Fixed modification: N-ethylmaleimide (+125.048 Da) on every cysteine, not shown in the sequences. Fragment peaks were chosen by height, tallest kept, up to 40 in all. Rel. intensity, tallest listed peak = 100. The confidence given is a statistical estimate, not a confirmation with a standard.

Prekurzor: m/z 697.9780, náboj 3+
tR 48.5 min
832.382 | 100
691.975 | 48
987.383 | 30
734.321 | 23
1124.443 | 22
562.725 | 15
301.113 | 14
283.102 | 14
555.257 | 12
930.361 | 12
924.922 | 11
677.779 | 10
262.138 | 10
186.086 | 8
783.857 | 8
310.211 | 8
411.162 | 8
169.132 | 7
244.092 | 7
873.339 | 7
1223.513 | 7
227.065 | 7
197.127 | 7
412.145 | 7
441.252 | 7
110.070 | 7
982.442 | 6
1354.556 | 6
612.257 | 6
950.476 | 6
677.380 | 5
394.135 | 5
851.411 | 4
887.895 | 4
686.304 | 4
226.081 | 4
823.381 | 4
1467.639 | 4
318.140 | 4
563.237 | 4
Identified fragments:
- y2, 262.138
- y8, 873.339
- y9, 930.361
- y10, 987.383
- y11, 1124.443
- y11²⁺, 562.725
- y12, 1223.513
- y12²⁺, 612.257
- y13, 1354.556
- y13²⁺, 677.779
- y14, 1467.639
- y14²⁺, 734.321
- y15²⁺, 783.857
- y16²⁺, 832.382
- y18²⁺, 924.922
- y19²⁺, 982.442
- b2, 244.092
- b3, 301.113
- y16-H2O²⁺, 823.381
- y17-NH3²⁺, 887.895
- b2-H2O, 226.081
- b2-NH3, 227.065
- b3-H2O, 283.102
- b4-H2O, 411.162
- b4-NH3, 412.145
- b8-H2O, 851.411
- b9-H2O, 950.476
- parent-H2O³⁺, 691.975
- internal-PV-CO, 169.132
- internal-GQ, 186.086
- internal-PV, 197.127
- internal-PVL, 310.211
- internal-PVLM, 441.252
- internal-PVLMVH, 677.380
- imm. H, 110.070
Sequences that fit:
#1 QDGQPVLMVHGGPGGGCDDK | 99%
Modified residues: only the fixed ones | Formula: C86H134N26O31S2 | Calculated monoisotopic mass: 2090.9150 Da | Precursor error: -1.3 ppm | Backbone bonds with an ion: 13 of 19 | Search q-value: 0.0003 | Neutral mass: 2090.912 Da | Order not fixed by the main ion series: P13-D18, D19-K20

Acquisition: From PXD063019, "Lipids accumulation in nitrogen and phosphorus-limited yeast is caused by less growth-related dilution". The study covers Yarrowia lipolytica and Rhodotorula toruloides. Conditions of this sample: strain: IFO0880; material: cells; method: label-free data-dependent acquisition, Orbitrap Fusion Lumos. Cleavage enzyme: trypsin. Fragmentation used: HCD.